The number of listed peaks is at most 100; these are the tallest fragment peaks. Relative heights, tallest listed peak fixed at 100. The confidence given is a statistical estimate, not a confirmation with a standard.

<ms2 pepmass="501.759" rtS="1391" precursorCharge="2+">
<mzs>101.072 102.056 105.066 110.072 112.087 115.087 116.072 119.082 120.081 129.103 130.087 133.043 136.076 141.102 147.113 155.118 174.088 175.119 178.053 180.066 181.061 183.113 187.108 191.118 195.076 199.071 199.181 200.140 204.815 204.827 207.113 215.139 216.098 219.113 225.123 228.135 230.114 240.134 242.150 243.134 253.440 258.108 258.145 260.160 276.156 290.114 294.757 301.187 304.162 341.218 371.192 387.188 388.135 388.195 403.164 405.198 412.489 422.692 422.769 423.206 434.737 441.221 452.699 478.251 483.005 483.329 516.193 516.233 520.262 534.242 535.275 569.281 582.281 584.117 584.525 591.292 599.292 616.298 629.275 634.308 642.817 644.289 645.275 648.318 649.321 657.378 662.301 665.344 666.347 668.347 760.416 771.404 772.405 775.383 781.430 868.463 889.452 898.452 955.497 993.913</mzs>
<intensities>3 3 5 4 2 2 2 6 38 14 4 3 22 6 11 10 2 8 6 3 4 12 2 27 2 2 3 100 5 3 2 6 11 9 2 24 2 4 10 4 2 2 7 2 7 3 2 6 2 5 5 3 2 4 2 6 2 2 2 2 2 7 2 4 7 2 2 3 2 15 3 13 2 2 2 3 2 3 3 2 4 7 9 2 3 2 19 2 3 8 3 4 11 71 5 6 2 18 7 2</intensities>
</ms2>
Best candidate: NIIQEEEK (almost certain)
PTMs: none
Elemental formula: C42H71N11O17
Calculated mass: 1001.5029 Da
Share of listed intensity explained: 47%
Bonds covered: 6 of 7
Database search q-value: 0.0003
Source protein: Deubiquitinase MYSM1 (MYSM1, Q5VVJ2)
Protein positions: 384-391
Observed mass: 1001.503 Da
Stretches of unproven order: N1-I2
Annotated peaks: y1 = 147.113 | y2 = 276.156 | y3 = 405.198 | y4 = 534.242 | y5 = 662.301 | y6 = 775.383 | y6^2 = 388.195 | b2 = 228.135 | b3 = 341.218 | y1-18 = 129.103 | y1-17 = 130.087 | y2-18 = 258.145 | y3-18 = 387.188 | y4-18 = 516.233 | y5-18 = 644.289 | y5-17 = 645.275 | a2 = 200.140 | internal QE-28 = 230.114 | internal IQ = 242.150 | internal QE = 258.108 | internal IQE = 371.192 | internal EEE = 388.135 | internal QEEE = 516.193 | Q immonium = 101.072 | E immonium = 102.056

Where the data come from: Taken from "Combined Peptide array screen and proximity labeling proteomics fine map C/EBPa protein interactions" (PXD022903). The biological material was derived from Homo sapiens. The study maps protein interactions of the transcription factor C/EBPα in myeloid cells, combining peptide array pulldowns (PRISMA) with BioID proximity labeling. In BioID, NB4 cells expressing doxycycline-inducible C/EBPα fused to the BirA* biotin ligase (isoforms p42, p30, and an arginine-to-leucine mutant of p30) are compared with cells expressing the ligase only or with non-induced cells. Experimental condition: strain: NB4; material: cells; extract: neutravidin pulldown of biotinylated proteins; method: BioID, label-free DDA, Q Exactive HF-X. The enzyme used for digestion was trypsin. Fragmentation type: HCD.